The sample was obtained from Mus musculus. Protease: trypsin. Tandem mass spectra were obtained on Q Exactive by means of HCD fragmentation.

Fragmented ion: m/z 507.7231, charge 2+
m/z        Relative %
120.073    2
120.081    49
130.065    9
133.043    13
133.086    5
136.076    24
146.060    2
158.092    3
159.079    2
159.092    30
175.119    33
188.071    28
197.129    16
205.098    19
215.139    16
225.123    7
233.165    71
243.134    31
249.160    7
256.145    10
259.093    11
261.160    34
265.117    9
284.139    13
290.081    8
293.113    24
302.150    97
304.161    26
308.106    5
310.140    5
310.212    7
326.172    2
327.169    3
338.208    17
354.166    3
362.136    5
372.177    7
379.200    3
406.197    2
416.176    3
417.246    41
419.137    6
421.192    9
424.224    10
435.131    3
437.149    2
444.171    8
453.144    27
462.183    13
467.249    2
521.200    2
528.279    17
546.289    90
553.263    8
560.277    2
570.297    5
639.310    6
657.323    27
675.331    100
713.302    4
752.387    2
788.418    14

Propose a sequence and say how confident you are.
FLYEC[+57.0215]PW
ID confidence: high

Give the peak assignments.
120.081 [imm. F] | 133.043 [imm. C(cam)] | 136.076 [imm. Y] | 159.092 [imm. W] | 205.098 [y1] | 233.165 [a2] | 261.160 [b2] | 284.139 [y2-H2O] | 302.150 [y2] | 406.197 [int LYE] | 424.224 [b3] | 435.131 [int YEC[+57.0215]-H2O] | 444.171 [y3-H2O] | 453.144 [int YEC[+57.0215]] | 462.183 [y3] | 553.263 [b4] | 713.302 [b5]

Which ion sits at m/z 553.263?
The signal at m/z 553.263 corresponds to b4, namely the first 4 residues (FLYE), charge 1+.